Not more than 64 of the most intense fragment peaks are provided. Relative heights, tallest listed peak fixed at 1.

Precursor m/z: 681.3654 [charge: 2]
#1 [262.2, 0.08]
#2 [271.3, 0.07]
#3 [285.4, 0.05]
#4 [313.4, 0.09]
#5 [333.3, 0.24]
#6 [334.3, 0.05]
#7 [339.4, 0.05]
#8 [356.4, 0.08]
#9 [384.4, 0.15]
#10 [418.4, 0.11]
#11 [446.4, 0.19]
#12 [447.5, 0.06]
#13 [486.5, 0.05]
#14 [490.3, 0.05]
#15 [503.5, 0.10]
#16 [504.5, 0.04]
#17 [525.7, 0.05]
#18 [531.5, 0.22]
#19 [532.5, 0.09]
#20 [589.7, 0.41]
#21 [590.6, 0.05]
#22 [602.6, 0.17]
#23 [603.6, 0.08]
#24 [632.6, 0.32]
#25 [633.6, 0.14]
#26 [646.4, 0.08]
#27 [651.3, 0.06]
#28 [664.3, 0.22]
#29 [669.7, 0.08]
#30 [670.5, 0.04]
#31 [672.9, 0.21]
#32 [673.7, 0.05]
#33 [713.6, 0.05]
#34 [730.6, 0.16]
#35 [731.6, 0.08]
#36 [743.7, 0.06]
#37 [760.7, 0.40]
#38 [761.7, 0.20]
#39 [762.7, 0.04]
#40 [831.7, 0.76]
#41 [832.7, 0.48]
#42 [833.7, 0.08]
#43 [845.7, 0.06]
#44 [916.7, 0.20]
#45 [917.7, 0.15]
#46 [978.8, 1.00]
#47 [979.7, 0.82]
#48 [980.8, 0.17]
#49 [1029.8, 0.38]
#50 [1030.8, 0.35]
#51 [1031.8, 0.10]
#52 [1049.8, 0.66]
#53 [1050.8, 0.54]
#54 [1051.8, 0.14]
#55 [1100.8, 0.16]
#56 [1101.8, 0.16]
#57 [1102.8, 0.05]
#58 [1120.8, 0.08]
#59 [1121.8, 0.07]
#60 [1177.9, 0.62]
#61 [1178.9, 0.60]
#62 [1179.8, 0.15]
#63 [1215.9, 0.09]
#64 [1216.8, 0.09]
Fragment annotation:
262.2  y2
333.3  y3
446.4  y4
632.6  y5
760.7  y6
831.7  y7
978.8  y8
1049.8  y9
525.7  y9++
1120.8  y10
1177.9  y11
589.7  y11++
313.4  b4
384.4  b5
531.5  b6
602.6  b7
730.6  b8
916.7  b9
1029.8  b10
1100.8  b11
1215.9  b12
743.7  y6-NH3
713.6  b8-NH3
285.4  a4
356.4  a5
447.5  y4 isotope
532.5  b6 isotope
603.6  b7 isotope
633.6  y5 isotope
731.6  b8 isotope
761.7  y6 isotope
832.7  y7 isotope
1050.8  y9 isotope
Top hit: AIGAAFAQWLADK
How sure: 0.99
Other possibilities: nothing close
Mods: none; Molecular formula: C64H96N16O17; Error: +1.7 ppm; Matched intensity: 66%; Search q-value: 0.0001; Neutral mass: 1360.716 Da

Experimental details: Sample origin: Selaginella moellendorffii. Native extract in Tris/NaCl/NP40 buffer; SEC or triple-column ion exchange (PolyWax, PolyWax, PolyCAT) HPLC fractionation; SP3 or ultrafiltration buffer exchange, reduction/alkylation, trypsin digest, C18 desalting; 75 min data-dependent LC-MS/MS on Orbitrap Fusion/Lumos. Sample details: run type: fraction series; material: green tissue; extract: native protein extract, size exclusion chromatography; fraction: SEC fraction 26. The proteins had been digested by trypsin. MS used: Orbitrap Fusion Lumos. Fragments were measured at unit resolution, so match them within 0.5 m/z.